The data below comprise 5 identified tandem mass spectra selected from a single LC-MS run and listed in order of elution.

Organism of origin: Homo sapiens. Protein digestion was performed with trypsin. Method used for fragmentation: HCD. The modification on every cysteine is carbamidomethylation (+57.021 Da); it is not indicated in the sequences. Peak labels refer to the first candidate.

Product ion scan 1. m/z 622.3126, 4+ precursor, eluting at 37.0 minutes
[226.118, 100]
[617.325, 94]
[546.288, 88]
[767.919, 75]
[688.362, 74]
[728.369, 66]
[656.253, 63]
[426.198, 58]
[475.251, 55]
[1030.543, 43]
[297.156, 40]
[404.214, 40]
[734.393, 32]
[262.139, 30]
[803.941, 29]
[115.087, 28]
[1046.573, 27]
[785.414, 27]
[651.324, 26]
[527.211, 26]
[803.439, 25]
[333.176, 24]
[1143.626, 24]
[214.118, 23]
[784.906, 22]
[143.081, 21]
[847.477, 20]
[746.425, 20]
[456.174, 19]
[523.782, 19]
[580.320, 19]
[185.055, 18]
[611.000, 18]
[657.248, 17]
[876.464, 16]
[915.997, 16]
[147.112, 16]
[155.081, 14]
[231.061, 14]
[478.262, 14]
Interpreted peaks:
226.118,internal-PQ
617.325,y7
546.288,y6
767.919,y17^2
688.362,y8
656.253,b6
426.198,internal-PQAE
475.251,y5
297.156,internal-PQA
404.214,y4
262.139,y2
803.941,y18^2+i
115.087,internal-AA-CO
527.211,b5
803.439,y18^2
333.176,y3
214.118,internal-AAA
143.081,internal-AA
456.174,b4
580.320,internal-PGRPTA
611.000,y20^3
915.997,y20^2
147.112,y1
155.081,internal-PG
231.061,b2
478.262,y11^2
Proposed peptide: DDPQAEPQAPGRPTAPGLAAAAAADK, 0.99
Modified residues: none
Precursor error: +0.6 ppm
Explained intensity: 73%

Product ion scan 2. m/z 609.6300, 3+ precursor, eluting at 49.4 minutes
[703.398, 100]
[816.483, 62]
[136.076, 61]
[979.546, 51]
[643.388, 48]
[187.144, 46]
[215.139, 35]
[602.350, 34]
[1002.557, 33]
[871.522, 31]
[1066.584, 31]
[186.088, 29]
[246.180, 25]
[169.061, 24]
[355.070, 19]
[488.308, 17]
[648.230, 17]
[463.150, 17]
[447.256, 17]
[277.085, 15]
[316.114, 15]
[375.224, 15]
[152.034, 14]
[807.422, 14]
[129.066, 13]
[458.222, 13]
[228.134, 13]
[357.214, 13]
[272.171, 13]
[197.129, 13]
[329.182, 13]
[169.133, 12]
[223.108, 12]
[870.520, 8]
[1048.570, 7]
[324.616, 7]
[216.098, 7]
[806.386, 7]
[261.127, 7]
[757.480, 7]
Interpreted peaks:
703.398,y6
816.483,y7
136.076,imm. Y
979.546,y8
187.144,internal-LT-CO
215.139,internal-LT
602.350,y5
1066.584,y9
186.088,b2
246.180,y2
169.061,b2-NH3
488.308,y4
648.230,b6
463.150,internal-DAEM[Oxidation]
277.085,internal-EM[Oxidation]
316.114,internal-DAE
375.224,y3
458.222,internal-TNLE
228.134,internal-NL
357.214,y3-H2O
197.129,internal-LT-H2O
329.182,internal-LTN
1048.570,y9-H2O
216.098,internal-TN
261.127,internal-M[Oxidation]L
Proposed peptide: GQDAEM[Oxidation]LSYLTNLEVK, 0.90
Modified residues: oxidation on M6
Precursor error: -4.7 ppm
Explained intensity: 73%

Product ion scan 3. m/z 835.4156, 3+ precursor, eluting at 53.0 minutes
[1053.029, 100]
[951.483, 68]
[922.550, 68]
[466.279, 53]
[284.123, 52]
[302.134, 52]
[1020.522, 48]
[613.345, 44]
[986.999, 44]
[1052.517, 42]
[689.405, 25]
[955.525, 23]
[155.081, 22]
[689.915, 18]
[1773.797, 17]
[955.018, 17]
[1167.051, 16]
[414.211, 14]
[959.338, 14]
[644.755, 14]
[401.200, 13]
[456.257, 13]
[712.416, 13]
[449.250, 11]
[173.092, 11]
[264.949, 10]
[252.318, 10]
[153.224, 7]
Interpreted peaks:
951.483,y16^2
922.550,y8
466.279,y4
284.123,b3-H2O
302.134,b3
1020.522,y18-CH4SO^2
613.345,y5
986.999,y17^2
1052.517,y18^2
689.405,y12^2
155.081,b2-H2O
401.200,b4
456.257,internal-GRLE
712.416,y6
449.250,y4-NH3
173.092,b2
Proposed peptide: ATEVMADM[Oxidation]FDGRLEPIVFPPPR, 0.90
Modified residues: oxidation on M8
Precursor error: +0.4 ppm
Explained intensity: 69%

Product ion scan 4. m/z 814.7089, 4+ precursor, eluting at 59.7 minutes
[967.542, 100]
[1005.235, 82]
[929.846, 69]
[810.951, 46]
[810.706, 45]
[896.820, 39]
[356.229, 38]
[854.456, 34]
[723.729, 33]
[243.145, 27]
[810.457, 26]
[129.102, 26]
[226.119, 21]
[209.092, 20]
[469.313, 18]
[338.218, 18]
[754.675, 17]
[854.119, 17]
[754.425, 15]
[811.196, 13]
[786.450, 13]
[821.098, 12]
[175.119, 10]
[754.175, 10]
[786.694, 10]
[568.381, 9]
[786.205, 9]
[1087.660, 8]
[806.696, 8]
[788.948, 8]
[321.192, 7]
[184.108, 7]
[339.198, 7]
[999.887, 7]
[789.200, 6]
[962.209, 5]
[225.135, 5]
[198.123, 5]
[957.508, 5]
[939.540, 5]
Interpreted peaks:
967.542,y24^3
1005.235,y25^3
929.846,y23^3
810.951,precursor-NH3^4+2i
810.706,precursor-NH3^4+i
896.820,y22^3
356.229,b3
854.456,y21^3+i
723.729,y18^3
243.145,b2
810.457,precursor-NH3^4
226.119,b2-NH3
469.313,b4
338.218,b3-H2O
754.675,y25^4+2i
854.119,y21^3
754.425,y25^4+i
811.196,precursor-NH3^4+3i
786.450,y26^4+i
821.098,y20^3
175.119,y1
754.175,y25^4
786.694,y26^4+2i
568.381,b5
786.205,y26^4
1087.660,b9
225.135,b2-H2O
957.508,y16^2
Proposed peptide: NKLIVKVYEVRSFGQVVSFSTLIMWRR, 0.90
Modified residues: none
Precursor error: -1.5 ppm
Explained intensity: 87%

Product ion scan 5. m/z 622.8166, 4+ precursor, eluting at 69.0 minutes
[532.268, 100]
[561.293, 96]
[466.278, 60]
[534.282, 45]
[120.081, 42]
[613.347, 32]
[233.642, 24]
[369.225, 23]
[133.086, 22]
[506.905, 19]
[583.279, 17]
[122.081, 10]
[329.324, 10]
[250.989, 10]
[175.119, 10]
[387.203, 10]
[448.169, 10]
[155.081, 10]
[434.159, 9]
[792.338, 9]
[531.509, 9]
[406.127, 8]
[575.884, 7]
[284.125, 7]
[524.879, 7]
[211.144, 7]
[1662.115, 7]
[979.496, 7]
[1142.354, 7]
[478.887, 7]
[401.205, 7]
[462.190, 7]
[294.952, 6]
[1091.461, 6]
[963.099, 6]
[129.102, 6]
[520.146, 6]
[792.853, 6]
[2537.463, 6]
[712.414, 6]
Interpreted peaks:
466.278,y4
120.081,imm. F
613.347,y5
233.642,y4^2
369.225,y3
175.119,y1
155.081,b2-H2O
284.125,b3-H2O
401.205,b4
712.414,y6
Proposed peptide: ATEVMADMFDGRLEPIVFPPPR, 0.90
Modified residues: none
Precursor error: +3.3 ppm
Explained intensity: 31%